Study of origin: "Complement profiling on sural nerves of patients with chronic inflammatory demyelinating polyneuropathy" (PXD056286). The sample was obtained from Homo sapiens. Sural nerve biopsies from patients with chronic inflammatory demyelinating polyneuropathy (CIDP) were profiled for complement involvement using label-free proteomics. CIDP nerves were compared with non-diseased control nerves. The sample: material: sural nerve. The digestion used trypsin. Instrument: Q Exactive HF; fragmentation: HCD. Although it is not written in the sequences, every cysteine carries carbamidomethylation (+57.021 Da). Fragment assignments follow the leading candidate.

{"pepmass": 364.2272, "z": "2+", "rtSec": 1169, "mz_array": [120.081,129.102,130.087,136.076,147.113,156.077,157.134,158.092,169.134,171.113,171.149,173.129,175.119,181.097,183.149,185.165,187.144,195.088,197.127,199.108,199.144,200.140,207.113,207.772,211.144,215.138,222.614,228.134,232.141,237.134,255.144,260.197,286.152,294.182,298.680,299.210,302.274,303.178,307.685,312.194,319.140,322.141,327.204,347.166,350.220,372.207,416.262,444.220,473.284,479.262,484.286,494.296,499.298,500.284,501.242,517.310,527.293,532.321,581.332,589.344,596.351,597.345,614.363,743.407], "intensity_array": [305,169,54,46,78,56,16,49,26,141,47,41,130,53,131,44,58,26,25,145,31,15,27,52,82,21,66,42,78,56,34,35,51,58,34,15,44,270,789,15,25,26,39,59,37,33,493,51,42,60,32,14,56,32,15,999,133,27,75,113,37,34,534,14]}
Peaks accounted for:
175.119: y1 +R
303.178: y3 +GA
416.262: y4 +L
517.310: y5 +T
614.363: y6 +P
307.685: y6(2+)
211.144: b2 +LP
312.194: b3 +T
158.092: y1-NH3
286.152: y3-NH3
499.298: y5-H2O
500.284: y5-NH3
596.351: y6-H2O
298.680: y6-H2O(2+)
294.182: b3-H2O
183.149: a2
171.113: int LG
181.097: int PT-H2O
187.144: int TL-CO
197.127: int TL-H2O
199.108: int PT
215.138: int TL
Best hit: LPTLGAR
Estimated confidence: 0.99
Could also be: none found
Mods: none
Mass error: +1.4 ppm
Cleavages seen: 5 of 6
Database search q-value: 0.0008
Protein: Periaxin (PRX, Q9BXM0)
Position in protein: 1247-1253
Species: Homo sapiens
Neutral mass: 726.440 Da